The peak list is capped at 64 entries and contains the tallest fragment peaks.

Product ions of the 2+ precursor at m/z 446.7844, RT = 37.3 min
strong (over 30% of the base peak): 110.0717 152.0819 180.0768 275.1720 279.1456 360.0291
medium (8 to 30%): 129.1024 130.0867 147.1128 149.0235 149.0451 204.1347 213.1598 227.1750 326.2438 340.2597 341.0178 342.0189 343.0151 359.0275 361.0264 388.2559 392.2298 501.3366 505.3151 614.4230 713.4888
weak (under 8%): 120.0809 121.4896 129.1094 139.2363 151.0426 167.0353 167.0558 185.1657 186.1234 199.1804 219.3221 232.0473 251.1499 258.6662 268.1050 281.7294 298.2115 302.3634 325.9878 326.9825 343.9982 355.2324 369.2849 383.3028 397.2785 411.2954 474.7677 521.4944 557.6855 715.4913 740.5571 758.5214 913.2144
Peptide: (ac)-HVLLLAGK
Estimated confidence: firm
Modifications: acetylation on the N-terminus
Molecular formula: C42H73N11O10
Calculated monoisotopic mass: 891.5542 Da
Intensity explained: 71%
Protein match: Methionine aminopeptidase 1D, mitochondrial (METAP1D, Q6UB28)
Position in protein: 106-113
Taxon: Homo sapiens
Fragment assignments: b1 = 180.0768; a1 = 152.0819; H immonium = 110.0717; b2 = 279.1456; y3 = 275.1720; y7 = 713.4888; y6 = 614.4230; b3 = 392.2298; y1-18 = 129.1024; y2 = 204.1347; y4 = 388.2559; b4 = 505.3151; y5 = 501.3366; int VLL = 326.2438; int LL = 227.1750; int VL = 213.1598; int LLL = 340.2597; y1 = 147.1128; y1-17 = 130.0867; y2-18 = 186.1234; int LLA = 298.2115; int LL-28 = 199.1804; a2 = 251.1499; int LLLA = 411.2954; int VL-28 = 185.1657; int LLAG = 355.2324

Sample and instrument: The origin of the sample is Homo sapiens. Protease for the digest: trypsin. Frag. method: HCD.